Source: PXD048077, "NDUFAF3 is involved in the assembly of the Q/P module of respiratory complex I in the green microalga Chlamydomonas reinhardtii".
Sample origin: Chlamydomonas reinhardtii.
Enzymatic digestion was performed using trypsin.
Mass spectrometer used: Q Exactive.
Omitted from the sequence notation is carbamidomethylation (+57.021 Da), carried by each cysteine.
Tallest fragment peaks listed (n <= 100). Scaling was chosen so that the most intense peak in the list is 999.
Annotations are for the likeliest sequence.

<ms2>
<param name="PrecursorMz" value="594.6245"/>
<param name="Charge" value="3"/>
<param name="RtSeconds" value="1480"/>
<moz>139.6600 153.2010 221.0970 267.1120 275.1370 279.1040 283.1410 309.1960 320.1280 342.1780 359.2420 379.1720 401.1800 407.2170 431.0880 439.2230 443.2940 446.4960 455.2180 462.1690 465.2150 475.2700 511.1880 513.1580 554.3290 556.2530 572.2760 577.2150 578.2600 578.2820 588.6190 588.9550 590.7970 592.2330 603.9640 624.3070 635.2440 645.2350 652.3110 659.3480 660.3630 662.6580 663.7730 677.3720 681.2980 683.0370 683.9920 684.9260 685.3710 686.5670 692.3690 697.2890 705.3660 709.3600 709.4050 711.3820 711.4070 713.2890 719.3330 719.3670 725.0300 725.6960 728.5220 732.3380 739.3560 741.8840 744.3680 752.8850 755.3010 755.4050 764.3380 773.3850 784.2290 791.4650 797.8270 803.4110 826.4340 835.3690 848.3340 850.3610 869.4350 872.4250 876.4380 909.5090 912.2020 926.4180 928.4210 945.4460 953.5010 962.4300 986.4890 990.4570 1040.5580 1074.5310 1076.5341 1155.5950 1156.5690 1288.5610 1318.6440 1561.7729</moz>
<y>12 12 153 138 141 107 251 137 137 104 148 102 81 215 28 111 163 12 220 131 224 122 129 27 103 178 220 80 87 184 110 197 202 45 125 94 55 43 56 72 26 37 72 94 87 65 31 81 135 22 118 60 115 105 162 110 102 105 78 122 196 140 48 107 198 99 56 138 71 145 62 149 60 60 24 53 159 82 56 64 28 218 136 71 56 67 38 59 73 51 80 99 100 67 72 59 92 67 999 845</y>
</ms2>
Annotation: 443.2940 -> y4 | 709.4050 -> y6 +HE | 909.5090 -> y8 +TV | 1040.5580 -> y9 +M | 1155.5950 -> y10 +D | 1318.6440 -> y11 +Y | 709.3600 -> y12++ +V | 752.8850 -> y13++ +S | 1561.7729 -> y14 +G | 554.3290 -> y5-H2O | 692.3690 -> y6-NH3 | 744.3680 -> y13-NH3++ | 588.6190 -> p-H2O+++ | 588.9550 -> p-NH3+++ | 511.1880 -> internal-YDMT
Assignment: GYGSVYDMTVHEPAKK
Reliability: confident
PTMs: none; Calculated monoisotopic mass: 1780.8454 Da; Share of listed intensity explained: 29%; Cleavages seen: 9 of 15; Precursor neutral mass: 1780.852 Da; Order taken from the database: G1-Y2, T9-V10, H11-E12, P13-K16